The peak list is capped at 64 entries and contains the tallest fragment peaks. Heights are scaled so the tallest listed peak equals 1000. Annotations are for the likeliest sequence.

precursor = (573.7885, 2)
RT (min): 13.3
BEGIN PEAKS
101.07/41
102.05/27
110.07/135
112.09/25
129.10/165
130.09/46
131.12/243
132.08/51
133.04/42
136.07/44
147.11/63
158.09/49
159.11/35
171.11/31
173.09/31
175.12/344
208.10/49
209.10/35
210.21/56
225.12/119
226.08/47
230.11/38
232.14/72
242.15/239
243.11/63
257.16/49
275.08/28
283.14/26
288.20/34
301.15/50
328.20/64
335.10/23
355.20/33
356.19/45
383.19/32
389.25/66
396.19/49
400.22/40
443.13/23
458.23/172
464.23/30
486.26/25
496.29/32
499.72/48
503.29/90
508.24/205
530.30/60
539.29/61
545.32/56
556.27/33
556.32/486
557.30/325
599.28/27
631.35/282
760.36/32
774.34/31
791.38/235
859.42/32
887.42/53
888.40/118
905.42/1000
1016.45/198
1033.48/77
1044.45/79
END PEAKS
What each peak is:
905.42  y(8)
556.32  y(5)-H2O
175.12  y(1)
557.30  y(5)-NH3
631.35  y(6)
242.15  b(2)
791.38  y(7)
508.24  y(9)-H2O++
1016.45  y(9)-NH3
225.12  b(2)-NH3
888.40  y(8)-NH3
503.29  y(4)
1033.48  y(9)
389.25  y(3)
328.20  a(3)
243.11  int QN
158.09  y(1)-NH3
396.19  y(7)++
356.19  b(3)
133.04  Imm-C(cam)
101.07  Imm-Q
400.22  int ANTI
288.20  y(2)
275.08  int NC[+57.0215]
112.09  Imm-R-NH3
486.26  y(4)-NH3
What it could be:
#1 IQNC[+57.0215]GANTIR, 99%
Calculated mass: 1145.5611 Da
Precursor error: +1.1 ppm
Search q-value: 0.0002
Observed mass: 1145.562 Da
Cleavage: one end was not made by the enzyme
Order not fixed by the main ion series: G5-A6

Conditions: Source species: Actinia fragacea. Experimental condition: extract: SDT buffer protein extract, trypsin digest. Cleavage enzyme: trypsin. Spectrometer: Q Exactive HF.